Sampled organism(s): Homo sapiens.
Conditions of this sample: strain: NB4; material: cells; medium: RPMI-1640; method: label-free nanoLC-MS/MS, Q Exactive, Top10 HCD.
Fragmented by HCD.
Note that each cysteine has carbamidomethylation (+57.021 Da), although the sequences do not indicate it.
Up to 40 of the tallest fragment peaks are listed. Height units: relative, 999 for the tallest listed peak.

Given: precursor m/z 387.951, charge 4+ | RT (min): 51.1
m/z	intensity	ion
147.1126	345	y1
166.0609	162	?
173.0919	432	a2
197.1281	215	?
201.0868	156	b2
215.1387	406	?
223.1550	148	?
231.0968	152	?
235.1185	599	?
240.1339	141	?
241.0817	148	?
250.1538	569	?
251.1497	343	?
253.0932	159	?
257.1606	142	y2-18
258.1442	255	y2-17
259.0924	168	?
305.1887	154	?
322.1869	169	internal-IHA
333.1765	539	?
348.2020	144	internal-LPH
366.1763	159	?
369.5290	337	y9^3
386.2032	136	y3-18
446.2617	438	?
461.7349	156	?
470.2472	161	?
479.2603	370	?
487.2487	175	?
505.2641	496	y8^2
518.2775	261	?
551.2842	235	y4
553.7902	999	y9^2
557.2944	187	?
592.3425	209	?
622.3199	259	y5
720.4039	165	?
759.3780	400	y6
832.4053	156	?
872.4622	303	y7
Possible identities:
1) AEELPHIHAFEQK, very strong
Modified residues: none | Molecular formula: C70H105N19O21 | Calculated mass: 1547.7732 Da | Intensity explained: 43% | Protein match: BolA-like protein 2 (BOLA2, Q9H3K6) | Location: 61-73 | Protein's organism: Homo sapiens